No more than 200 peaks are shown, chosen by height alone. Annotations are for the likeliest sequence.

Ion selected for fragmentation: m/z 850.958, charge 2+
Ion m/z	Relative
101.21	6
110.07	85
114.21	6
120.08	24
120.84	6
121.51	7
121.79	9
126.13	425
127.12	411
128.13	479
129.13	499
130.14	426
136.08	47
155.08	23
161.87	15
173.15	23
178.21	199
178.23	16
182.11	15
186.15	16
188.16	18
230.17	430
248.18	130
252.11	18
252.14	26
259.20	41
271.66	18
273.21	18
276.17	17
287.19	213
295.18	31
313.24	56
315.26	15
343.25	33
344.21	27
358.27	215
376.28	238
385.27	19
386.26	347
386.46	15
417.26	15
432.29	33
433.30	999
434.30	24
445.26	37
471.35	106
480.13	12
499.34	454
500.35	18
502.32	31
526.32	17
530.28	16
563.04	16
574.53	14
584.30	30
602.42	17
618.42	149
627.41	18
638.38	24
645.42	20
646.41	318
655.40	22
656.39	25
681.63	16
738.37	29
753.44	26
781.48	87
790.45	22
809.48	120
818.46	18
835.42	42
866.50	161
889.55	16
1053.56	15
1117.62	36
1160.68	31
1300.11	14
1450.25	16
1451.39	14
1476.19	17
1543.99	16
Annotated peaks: 376.28 y(1); 433.30 y(2); 584.30 y(3); 738.37 y(5); 835.42 y(6); 287.19 b(1); 386.26 b(2); 499.34 b(3); 646.41 b(4); 809.48 b(5); 866.50 b(6); 1117.62 b(9); 259.20 a(1); 358.27 a(2); 471.35 a(3); 618.42 a(4); 781.48 a(5); 155.08 int. GP; 252.14 int. GPP; 120.08 immonium F; 136.08 immonium Y; 230.17 cleaved tag; 126.13 reporter ion; 127.12 reporter ion; 128.13 reporter ion; 129.13 reporter ion; 130.14 reporter ion; 434.30 y(2) iso1; 500.35 b(3) iso1
Proposed sequence: [TMT6plex]-GVLFYGPPGC[Trioxidation]GK[TMT6plex] (prob. 0.90)
Modified residues: a TMT 6/10/11-plex tag on the N-terminus, trioxidation on C10 and a TMT 6/10/11-plex tag on K12 | Elemental formula: C72[13C]8H123N15[15N]2O21S | Calculated monoisotopic mass: 1699.9009 Da | Explained intensity: 83% | Bonds covered: 10 of 11 | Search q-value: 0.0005 | Protein: Transitional endoplasmic reticulum ATPase (Vcp, Q01853) | Protein positions: 513-524 | Precursor neutral mass: 1699.901 Da | Order not fixed by the main ion series: P8-G9

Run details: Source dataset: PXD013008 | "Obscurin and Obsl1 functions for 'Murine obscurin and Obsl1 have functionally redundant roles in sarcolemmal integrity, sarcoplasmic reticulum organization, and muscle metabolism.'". Sample species: Mus musculus. Experimental condition: run type: fraction series; material: soleus muscle. The digestion used trypsin. Which instrument and fragmentation? LTQ Orbitrap Elite and HCD.